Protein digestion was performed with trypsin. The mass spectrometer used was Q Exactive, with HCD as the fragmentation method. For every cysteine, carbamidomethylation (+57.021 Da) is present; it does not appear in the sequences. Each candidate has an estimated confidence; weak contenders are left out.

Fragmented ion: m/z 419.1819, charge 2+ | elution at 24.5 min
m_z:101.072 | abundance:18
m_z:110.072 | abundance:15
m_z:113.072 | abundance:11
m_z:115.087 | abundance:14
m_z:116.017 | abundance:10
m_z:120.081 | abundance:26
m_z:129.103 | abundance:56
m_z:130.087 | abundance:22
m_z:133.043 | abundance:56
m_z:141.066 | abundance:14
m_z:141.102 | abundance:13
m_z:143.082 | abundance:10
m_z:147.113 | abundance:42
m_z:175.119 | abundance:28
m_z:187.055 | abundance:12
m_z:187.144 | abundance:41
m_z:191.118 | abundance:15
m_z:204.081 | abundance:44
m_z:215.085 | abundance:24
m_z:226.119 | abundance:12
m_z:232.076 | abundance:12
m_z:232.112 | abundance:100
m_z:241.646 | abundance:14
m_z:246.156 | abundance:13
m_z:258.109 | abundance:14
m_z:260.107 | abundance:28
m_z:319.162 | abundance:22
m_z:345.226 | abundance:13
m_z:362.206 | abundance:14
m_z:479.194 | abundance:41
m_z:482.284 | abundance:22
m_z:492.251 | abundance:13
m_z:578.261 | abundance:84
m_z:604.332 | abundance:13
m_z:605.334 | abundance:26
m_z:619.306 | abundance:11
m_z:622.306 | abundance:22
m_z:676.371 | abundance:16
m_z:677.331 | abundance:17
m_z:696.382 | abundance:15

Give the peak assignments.
129.103 → y1-H2O
130.087 → y1-NH3
133.043 → a1
147.113 → y1
232.112 → a2
260.107 → b2
319.162 → y3
479.194 → y4
578.261 → y5
677.331 → y6

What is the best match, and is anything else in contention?
CVVCGDK (confidence 0.99)

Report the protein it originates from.
Nuclear hormone receptor family member nhr-41 (nhr-41, Q9N4B8, Caenorhabditis elegans), residues 152 to 158 (shared; other genes: 73).